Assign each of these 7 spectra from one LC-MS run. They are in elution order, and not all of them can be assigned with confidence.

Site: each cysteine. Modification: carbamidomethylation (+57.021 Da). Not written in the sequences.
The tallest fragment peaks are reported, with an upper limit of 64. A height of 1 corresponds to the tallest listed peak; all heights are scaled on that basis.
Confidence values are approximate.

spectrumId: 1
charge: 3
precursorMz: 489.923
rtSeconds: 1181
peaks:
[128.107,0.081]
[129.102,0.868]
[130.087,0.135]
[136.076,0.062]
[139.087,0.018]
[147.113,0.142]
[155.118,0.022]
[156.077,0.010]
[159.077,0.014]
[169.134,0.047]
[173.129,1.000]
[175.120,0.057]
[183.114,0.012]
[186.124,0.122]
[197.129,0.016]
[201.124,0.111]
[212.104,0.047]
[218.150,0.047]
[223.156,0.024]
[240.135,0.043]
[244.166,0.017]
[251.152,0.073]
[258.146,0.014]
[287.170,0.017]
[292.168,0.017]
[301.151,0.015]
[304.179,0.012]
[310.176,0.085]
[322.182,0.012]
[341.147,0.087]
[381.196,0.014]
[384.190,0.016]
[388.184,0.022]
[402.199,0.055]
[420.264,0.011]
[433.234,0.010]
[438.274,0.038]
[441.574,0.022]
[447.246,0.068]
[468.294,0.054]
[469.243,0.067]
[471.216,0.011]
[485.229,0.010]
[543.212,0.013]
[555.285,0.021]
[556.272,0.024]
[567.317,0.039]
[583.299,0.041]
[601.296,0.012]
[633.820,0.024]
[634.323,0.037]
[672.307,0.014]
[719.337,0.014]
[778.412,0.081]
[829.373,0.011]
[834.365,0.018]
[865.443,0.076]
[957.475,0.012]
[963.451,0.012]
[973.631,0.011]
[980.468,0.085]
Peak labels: {"147.113": "y1 +K", "310.176": "y2 +Y", "438.274": "y3 +K", "567.317": "y4 +E", "778.412": "y6 +PN", "865.443": "y7 +S", "980.468": "y8 +D", "583.299": "y10^2 +GK", "633.820": "y11^2 +T", "201.124": "b2 +TV", "129.102": "y1-18", "130.087": "y1-17", "292.168": "y2-18", "420.264": "y3-18", "381.196": "y6-17^2", "963.451": "y8-17", "183.114": "b2-18", "173.129": "a2", "159.077": "internal-TG", "186.124": "internal-GK", "212.104": "internal-PN", "240.135": "internal-EK-18", "258.146": "internal-EK", "287.170": "internal-TGK", "301.151": "internal-GKD", "341.147": "internal-PNE", "388.184": "internal-GKDS", "402.199": "internal-TGKD", "469.243": "internal-PNEK", "136.076": "immonium Y", "634.323": "y11^2 iso1"}
Hits:
- TVTGKDSPNEKYK selected as M+1 - 99%

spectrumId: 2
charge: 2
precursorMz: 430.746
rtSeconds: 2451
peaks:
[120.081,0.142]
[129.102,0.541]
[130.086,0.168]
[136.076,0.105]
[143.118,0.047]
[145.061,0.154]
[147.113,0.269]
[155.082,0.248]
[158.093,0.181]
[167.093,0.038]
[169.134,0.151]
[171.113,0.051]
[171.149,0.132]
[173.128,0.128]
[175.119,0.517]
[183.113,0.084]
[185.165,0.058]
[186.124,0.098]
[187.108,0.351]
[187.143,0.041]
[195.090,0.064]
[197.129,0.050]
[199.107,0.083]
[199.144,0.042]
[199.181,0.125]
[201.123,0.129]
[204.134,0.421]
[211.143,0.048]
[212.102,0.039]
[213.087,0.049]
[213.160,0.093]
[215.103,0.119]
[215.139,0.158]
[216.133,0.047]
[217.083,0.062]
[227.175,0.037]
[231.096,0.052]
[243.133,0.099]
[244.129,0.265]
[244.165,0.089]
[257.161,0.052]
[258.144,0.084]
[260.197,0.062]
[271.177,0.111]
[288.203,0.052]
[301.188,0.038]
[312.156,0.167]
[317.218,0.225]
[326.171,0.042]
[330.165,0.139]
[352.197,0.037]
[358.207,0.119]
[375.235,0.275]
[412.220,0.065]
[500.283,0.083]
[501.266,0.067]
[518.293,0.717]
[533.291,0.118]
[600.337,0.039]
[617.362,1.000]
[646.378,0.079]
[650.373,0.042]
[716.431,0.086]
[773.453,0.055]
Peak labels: {"175.119": "y1 +R", "288.203": "y2 +L", "375.235": "y3 +S", "518.293": "y4 +E[Methyl]", "617.362": "y5 +V", "716.431": "y6 +V", "773.453": "y7 +G", "145.061": "b2 +SG", "244.129": "b3 +V", "158.093": "y1-17", "271.177": "y2-17", "358.207": "y3-17", "500.283": "y4-18", "501.266": "y4-17", "600.337": "y5-17", "216.133": "a3", "171.149": "internal-VV-28", "173.128": "internal-SL-28", "183.113": "internal-SL-18", "199.144": "internal-VV", "201.123": "internal-SL", "213.087": "internal-E[Methyl]S-18", "215.139": "internal-VE[Methyl]-28", "231.096": "internal-E[Methyl]S", "243.133": "internal-VE[Methyl]", "312.156": "internal-VE[Methyl]S-18", "330.165": "internal-VE[Methyl]S"}
Hits:
- SGVVE[Methyl]SLR - 90%

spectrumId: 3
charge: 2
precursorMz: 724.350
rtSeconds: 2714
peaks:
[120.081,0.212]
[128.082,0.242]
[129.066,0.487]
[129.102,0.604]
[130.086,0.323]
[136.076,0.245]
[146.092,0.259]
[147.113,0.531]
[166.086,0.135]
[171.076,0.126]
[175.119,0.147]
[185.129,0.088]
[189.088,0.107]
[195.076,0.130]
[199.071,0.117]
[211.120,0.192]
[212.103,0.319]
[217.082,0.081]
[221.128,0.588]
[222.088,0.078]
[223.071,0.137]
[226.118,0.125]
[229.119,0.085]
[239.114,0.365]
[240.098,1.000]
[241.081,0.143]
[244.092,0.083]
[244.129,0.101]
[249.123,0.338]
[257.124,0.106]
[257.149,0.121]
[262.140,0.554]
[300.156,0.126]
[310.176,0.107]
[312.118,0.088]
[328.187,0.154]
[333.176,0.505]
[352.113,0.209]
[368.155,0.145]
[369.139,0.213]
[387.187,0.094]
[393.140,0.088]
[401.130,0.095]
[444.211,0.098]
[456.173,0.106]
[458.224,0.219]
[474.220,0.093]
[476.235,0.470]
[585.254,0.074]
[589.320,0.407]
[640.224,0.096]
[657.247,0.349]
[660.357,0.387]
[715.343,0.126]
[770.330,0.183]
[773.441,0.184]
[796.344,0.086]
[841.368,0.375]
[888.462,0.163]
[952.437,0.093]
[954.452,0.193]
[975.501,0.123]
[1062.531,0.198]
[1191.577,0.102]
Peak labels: {"147.113": "y1 +K", "262.140": "y2 +D", "333.176": "y3 +A", "476.235": "y4 +E[Methyl]", "589.320": "y5 +L", "660.357": "y6 +A", "773.441": "y7 +L", "888.462": "y8 +D", "975.501": "y9 +S", "1062.531": "y10 +S", "1191.577": "y11 +E", "257.124": "b2 +QQ", "129.102": "y1-18", "130.086": "y1-17", "244.129": "y2-18", "458.224": "y4-18", "239.114": "b2-18", "240.098": "b2-17", "368.155": "b3-18", "369.139": "b3-17", "456.173": "b4-17", "657.247": "b6-18", "770.330": "b7-18", "841.368": "b8-18", "954.452": "b9-18", "715.343": "prec-18^2", "185.129": "internal-LA", "189.088": "internal-ES-28", "199.071": "internal-ES-18", "217.082": "internal-ES", "229.119": "internal-DL", "257.149": "internal-LE[Methyl]", "300.156": "internal-DLA", "310.176": "internal-ALE[Methyl]-18", "328.187": "internal-ALE[Methyl]", "387.187": "internal-SDLA"}
Hits:
- QQESSDLALE[Methyl]ADK - 90%

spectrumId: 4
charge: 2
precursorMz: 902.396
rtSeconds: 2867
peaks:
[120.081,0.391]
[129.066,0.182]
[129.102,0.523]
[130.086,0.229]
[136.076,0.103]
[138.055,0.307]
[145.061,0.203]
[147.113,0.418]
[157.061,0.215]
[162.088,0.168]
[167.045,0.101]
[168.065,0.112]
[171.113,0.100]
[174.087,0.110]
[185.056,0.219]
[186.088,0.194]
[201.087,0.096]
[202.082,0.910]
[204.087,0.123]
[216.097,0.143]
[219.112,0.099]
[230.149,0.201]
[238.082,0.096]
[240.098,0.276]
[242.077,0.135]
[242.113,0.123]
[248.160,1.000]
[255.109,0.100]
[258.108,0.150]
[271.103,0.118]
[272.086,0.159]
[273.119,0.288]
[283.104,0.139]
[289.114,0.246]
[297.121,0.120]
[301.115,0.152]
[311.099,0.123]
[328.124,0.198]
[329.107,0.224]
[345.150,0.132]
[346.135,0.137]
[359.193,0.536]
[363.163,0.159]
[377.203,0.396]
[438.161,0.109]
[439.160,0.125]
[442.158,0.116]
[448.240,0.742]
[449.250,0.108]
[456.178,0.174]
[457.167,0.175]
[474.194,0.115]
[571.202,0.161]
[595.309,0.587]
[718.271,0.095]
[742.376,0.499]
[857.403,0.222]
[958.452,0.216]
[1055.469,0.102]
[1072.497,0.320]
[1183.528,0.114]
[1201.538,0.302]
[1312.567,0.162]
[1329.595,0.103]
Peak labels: {"147.113": "y1 +K", "248.160": "y2 +T", "377.203": "y3 +E", "448.240": "y4 +A", "595.309": "y5 +F", "742.376": "y6 +F", "857.403": "y7 +D", "958.452": "y8 +T", "1072.497": "y9 +N", "1201.538": "y10 +E", "1329.595": "y11 +Q", "202.082": "b2 +SN", "289.114": "b3 +S", "346.135": "b4 +G", "474.194": "b5 +Q", "129.102": "y1-18", "130.086": "y1-17", "230.149": "y2-18", "359.193": "y3-18", "1055.469": "y9-17", "1183.528": "y10-18", "1312.567": "y11-17", "185.056": "b2-17", "271.103": "b3-18", "272.086": "b3-17", "328.124": "b4-18", "329.107": "b4-17", "457.167": "b5-17", "174.087": "a2", "145.061": "internal-SG", "186.088": "internal-GQ", "201.087": "internal-AE", "216.097": "internal-NT", "219.112": "internal-FA", "240.098": "internal-QE-18", "255.109": "internal-SGQ-18", "258.108": "internal-QE", "273.119": "internal-SGQ", "120.081": "immonium F"}
Hits:
- SNSGQQENTDFFAETK selected as M+1 - 99%

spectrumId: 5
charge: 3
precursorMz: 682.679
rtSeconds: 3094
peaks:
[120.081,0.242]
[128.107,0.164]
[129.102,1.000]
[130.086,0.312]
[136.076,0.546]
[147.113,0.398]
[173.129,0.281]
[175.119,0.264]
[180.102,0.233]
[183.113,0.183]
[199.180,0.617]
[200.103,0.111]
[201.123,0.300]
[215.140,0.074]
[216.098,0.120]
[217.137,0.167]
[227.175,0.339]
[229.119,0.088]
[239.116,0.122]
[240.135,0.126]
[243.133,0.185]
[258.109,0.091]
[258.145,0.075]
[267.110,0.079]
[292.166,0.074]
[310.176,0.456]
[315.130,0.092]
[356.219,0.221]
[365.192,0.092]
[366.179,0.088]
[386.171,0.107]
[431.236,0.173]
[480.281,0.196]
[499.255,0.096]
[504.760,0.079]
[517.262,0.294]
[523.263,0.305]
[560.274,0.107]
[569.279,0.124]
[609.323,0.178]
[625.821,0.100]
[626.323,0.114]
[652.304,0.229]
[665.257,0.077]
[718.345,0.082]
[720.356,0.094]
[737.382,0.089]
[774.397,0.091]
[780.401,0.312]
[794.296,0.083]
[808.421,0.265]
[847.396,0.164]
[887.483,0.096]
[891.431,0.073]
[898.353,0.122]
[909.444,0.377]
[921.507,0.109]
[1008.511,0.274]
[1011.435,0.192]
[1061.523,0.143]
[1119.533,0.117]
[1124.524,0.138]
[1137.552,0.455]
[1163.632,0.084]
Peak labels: {"147.113": "y1 +K", "310.176": "y2 +Y", "480.281": "y4 +GL", "609.323": "y5 +E", "737.382": "y6 +Q", "808.421": "y7 +A", "921.507": "y8 +I", "1163.632": "y10 +EL", "201.123": "b2 +IS", "1011.435": "b9", "1124.524": "b10 +L", "129.102": "y1-18", "130.086": "y1-17", "292.166": "y2-18", "720.356": "y6-17", "183.113": "b2-18", "173.129": "a2", "315.130": "internal-QEG", "356.219": "internal-ELI", "136.076": "immonium Y"}
Hits:
- ISQEGTHEELIAQEGLYK selected as M+1 - 99%

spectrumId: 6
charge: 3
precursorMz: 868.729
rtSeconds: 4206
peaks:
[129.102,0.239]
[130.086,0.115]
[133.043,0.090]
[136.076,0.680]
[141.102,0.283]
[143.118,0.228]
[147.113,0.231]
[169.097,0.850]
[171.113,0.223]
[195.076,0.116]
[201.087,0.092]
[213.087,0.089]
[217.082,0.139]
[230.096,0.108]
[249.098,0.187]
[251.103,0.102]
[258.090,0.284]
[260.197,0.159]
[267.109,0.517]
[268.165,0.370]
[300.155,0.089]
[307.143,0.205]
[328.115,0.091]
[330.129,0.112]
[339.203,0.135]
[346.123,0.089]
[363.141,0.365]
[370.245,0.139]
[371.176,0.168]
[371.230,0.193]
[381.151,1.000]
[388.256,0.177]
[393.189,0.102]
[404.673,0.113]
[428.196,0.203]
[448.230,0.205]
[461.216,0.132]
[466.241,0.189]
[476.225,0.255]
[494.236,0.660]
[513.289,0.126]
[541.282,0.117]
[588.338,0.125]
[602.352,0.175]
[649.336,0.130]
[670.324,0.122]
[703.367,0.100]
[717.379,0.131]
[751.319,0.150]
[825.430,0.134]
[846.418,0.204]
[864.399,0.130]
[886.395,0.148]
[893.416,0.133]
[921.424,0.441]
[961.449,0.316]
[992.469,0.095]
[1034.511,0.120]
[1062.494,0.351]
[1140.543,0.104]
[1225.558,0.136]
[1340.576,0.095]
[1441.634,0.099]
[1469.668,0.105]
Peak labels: {"147.113": "y1 +K", "260.197": "y2 +L", "388.256": "y3 +Q", "602.352": "y5 +AE[Methyl]", "717.379": "y6 +D", "846.418": "y7 +E", "961.449": "y8 +D", "1062.494": "y9 +T", "1225.558": "y10 +Y", "1340.576": "y11 +D", "1441.634": "y12 +T", "267.109": "b2 +EH", "381.151": "b3 +N", "494.236": "b4 +I", "751.319": "b6 +PC", "864.399": "b7 +L", "921.424": "b8 +G", "461.216": "b8^2", "1034.511": "b9 +I", "129.102": "y1-18", "130.086": "y1-17", "370.245": "y3-18", "371.230": "y3-17", "249.098": "b2-18", "363.141": "b3-18", "476.225": "b4-18", "466.241": "a4", "143.118": "internal-LG-28", "171.113": "internal-LG", "217.082": "internal-TD", "230.096": "internal-PC-28", "258.090": "internal-PC", "300.155": "internal-GIE", "328.115": "internal-ETD-18", "330.129": "internal-DAE[Methyl]", "346.123": "internal-ETD", "371.176": "internal-IPC", "428.196": "internal-PCLG", "541.282": "internal-PCLGI", "670.324": "internal-PCLGIE", "133.043": "immonium C(cam)", "136.076": "immonium Y"}
Hits:
- EHNIPCLGIETDYTDEDAE[Methyl]QLK - 60%
- EHNIPCLGIETDYTDE[Methyl]DAEQLK - 20%
- EHNIPCLGIETDYTDED[Methyl]AEQLK - 5%

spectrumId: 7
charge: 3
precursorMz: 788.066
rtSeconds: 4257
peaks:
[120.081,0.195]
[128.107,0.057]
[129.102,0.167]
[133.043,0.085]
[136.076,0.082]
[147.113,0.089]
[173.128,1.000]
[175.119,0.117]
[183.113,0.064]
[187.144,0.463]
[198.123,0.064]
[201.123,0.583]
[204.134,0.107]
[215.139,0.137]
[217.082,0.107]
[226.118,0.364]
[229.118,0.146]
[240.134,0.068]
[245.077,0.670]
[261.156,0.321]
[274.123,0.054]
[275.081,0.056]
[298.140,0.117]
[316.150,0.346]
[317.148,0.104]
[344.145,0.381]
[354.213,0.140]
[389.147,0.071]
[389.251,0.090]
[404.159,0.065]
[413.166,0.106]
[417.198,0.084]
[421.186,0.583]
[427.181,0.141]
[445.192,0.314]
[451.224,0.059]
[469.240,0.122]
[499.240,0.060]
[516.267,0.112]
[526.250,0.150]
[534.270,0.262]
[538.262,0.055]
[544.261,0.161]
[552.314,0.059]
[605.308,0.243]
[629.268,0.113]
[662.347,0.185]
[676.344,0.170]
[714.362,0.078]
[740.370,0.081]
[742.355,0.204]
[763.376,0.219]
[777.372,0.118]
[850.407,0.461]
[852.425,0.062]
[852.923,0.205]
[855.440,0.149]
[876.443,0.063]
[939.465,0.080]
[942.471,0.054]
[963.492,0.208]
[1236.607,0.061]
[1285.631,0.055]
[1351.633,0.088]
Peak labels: {"147.113": "y1 +K", "204.134": "y2 +G", "261.156": "y3 +G", "421.186": "y4 +C", "534.270": "y5 +L", "605.308": "y6 +A", "676.344": "y7 +A", "763.376": "y8 +S", "850.407": "y9 +S", "963.492": "y10 +L", "1236.607": "y12 +CL", "1351.633": "y13 +D", "740.370": "y14^2 +K", "852.923": "y16^2 +PQ", "201.123": "b2 +SI", "316.150": "b3 +D", "445.192": "b4 +E", "544.261": "b5 +V", "129.102": "y1-18", "404.159": "y4-17", "417.198": "y9-17^2", "183.113": "b2-18", "298.140": "b3-18", "427.181": "b4-18", "526.250": "b5-18", "173.128": "a2", "516.267": "a5", "198.123": "internal-PQ-28", "217.082": "internal-DE-28", "226.118": "internal-PQ", "229.118": "internal-ID", "245.077": "internal-DE", "274.123": "internal-CL", "275.081": "internal-CGG", "344.145": "internal-DEV", "354.213": "internal-PQK", "389.147": "internal-DCL", "469.240": "internal-PQKD", "629.268": "internal-PQKDC", "742.355": "internal-PQKDCL", "133.043": "immonium C(cam)"}
Hits:
- SIDEVIPQKDCLLSSAALCGGK selected as M+1 - 99%

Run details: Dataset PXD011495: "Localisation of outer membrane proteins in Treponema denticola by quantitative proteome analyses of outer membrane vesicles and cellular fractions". The sample originates from Treponema denticola ATCC 35405. Conditions of this sample: strain: ATCC 35405. For digestion, trypsin was used. Acquisition was done on Q Exactive.